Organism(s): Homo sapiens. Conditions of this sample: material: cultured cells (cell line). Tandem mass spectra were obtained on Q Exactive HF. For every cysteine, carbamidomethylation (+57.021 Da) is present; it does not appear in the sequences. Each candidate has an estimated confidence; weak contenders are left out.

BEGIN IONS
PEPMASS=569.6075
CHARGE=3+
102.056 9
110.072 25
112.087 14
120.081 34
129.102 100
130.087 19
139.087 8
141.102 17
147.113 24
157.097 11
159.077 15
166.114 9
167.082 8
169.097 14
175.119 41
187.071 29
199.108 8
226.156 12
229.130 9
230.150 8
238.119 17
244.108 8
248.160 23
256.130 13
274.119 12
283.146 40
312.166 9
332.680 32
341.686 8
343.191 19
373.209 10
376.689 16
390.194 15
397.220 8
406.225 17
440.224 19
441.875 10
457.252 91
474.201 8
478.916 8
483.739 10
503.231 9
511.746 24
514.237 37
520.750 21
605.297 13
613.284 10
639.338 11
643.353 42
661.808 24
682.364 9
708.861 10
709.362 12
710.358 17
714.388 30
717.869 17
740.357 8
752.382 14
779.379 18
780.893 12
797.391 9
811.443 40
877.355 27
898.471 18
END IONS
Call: no peptide assigned
Neutral mass: 1705.801 Da